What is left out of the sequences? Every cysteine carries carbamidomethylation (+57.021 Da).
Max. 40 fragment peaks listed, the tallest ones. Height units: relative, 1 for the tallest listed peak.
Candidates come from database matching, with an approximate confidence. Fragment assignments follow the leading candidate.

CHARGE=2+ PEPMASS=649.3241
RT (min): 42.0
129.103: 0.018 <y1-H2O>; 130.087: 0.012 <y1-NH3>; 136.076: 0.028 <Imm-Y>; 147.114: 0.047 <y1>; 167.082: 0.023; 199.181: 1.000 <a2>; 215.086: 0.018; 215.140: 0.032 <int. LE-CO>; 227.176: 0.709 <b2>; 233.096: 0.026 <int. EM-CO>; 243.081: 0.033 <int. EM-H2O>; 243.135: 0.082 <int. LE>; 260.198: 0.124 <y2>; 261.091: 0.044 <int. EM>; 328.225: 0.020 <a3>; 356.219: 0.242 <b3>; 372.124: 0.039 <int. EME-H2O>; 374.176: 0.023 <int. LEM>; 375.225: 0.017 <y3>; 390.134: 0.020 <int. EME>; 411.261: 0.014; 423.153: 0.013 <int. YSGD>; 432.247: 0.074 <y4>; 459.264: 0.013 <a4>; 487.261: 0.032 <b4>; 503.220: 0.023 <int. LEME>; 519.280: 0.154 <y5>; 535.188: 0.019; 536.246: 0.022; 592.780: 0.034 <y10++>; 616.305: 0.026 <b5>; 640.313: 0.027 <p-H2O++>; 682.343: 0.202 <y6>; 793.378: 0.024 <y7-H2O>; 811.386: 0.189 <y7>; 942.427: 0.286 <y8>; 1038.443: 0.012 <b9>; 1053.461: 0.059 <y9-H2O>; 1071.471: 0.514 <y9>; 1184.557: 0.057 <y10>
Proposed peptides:
1. LLEMEYSGDLK, confident, 99%
Mods: none
Chemical formula: C57H92N12O20S
Theoretical neutral mass: 1296.6272 Da
Backbone bonds with an ion: 10 of 10
Protein: Pre-mRNA-processing factor 39 (PRPF39, Q86UA1)
Taxon: Homo sapiens
Measured neutral mass: 1296.634 Da

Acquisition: Material from Homo sapiens was analysed. Acquired with HCD fragmentation.